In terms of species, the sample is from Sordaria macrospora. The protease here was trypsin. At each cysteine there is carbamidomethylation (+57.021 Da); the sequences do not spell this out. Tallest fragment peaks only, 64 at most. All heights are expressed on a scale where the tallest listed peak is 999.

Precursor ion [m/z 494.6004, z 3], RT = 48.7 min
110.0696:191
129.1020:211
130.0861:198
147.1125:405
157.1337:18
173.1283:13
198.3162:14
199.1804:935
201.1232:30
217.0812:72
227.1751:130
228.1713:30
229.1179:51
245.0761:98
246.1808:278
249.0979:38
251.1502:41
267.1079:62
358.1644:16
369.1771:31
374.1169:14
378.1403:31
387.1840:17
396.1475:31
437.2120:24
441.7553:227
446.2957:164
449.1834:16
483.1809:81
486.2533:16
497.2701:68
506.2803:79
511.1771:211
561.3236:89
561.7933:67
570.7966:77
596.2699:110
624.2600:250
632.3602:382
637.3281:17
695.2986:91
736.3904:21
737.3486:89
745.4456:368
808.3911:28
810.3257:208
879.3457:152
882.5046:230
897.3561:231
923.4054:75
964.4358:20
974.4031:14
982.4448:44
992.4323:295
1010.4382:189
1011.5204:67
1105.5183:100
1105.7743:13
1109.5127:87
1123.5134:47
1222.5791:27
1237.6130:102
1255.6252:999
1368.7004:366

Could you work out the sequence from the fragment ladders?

From precursor m/z 494.6004 and charge 3+, the neutral mass comes to 1480.779 Da.

The y series is read from the C-terminus and starts from water plus a proton (19.018):
y1 147.1125: +128.0947 = K
y2 246.1808: +99.0683 = V
y4 446.2957: +200.1149 = a gap that could be L/I + S, or T + V
y5 561.3236: +115.0279 = D
y6 632.3602: +71.0366 = A
y7 745.4456: +113.0854 = L/I
y8 882.5046: +137.0590 = H
y 1255.6252: +373.1206 = an unread stretch
y 1368.7004: +113.0752 = L/I
From the final y ion to the full peptide (MH+): 113.09 = L/I

The b ions, taken from the N-terminus, build up from a proton (1.007):
b2 227.1751: +226.1678 = possibly L/I + L/I
b 737.3486: +510.1735 = an unread stretch

Putting the steps together: LL[373.1206]HLAD[200.1149]VK. This is not a full sequence. L stands for leucine or isoleucine, which have the same mass.

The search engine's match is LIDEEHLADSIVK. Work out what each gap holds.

373.1206 Da is DEE, whose residues add up to 373.112.
200.1149 Da is SI, whose residues add up to 200.116.
Calculated mass 1480.777 Da; observed 1480.779 Da.

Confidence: 99%
Annotation:
y1: 147.1125
y2: 246.1808
y4: 446.2957
y5: 561.3236
y6: 632.3602
y7: 745.4456
y8: 882.5046
y8²⁺: 441.7553
y9²⁺: 506.2803
y10²⁺: 570.7966
y11: 1255.6252
y12: 1368.7004
b2: 227.1751
b6: 737.3486
b6²⁺: 369.1771
y1-H2O: 129.1020
y1-NH3: 130.0861
y2-H2O: 228.1713
y9-H2O²⁺: 497.2701
y10-H2O²⁺: 561.7933
y11-H2O: 1237.6130
b10-H2O: 1105.5183
a2: 199.1804
SI-CO internal: 173.1283
SI internal: 201.1232
DE-CO internal: 217.0812
ID internal: 229.1179
DE internal: 245.0761
EH-H2O internal: 249.0979
HL internal: 251.1502
EH internal: 267.1079
DEE internal: 374.1169
LADS internal: 387.1840
HLAD internal: 437.2120
DEEH internal: 511.1771
Imm-H: 110.0696